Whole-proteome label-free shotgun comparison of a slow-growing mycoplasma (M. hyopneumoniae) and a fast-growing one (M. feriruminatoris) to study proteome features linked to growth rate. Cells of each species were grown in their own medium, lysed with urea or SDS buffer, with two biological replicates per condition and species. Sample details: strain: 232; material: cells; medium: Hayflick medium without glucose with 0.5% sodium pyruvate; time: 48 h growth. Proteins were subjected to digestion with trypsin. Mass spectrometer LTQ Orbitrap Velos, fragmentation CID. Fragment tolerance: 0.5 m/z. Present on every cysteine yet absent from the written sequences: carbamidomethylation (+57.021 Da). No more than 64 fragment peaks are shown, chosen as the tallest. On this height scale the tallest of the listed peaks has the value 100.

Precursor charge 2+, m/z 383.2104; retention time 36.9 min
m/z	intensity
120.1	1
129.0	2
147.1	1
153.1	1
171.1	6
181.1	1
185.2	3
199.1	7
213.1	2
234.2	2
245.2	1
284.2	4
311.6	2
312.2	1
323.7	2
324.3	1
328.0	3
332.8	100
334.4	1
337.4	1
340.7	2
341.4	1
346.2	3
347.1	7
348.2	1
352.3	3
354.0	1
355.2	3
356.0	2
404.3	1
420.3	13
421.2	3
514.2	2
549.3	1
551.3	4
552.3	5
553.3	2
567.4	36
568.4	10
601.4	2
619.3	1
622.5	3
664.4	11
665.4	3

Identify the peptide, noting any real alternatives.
{"TPFSVSK": "confident"}

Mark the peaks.
m/z 171.1: a(2)
m/z 199.1: b(2)
m/z 234.2: y(2)
m/z 284.2: y(5)^2
m/z 332.8: y(6)^2
m/z 346.2: b(3)
m/z 420.3: y(4)
m/z 421.2: y(4)+i
m/z 567.4: y(5)
m/z 568.4: y(5)+i
m/z 664.4: y(6)
m/z 665.4: y(6)+i

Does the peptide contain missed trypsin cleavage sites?
None.

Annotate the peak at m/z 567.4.
m/z 567.4 is due to y(5), that is, the last 5 residues (FSVSK), charge 1+.

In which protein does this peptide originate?
Histidine--tRNA ligase (hisS, Q601R3, Mesomycoplasma hyopneumoniae), residues 364 to 370.

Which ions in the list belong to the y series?
y2, y4, y5 and y6.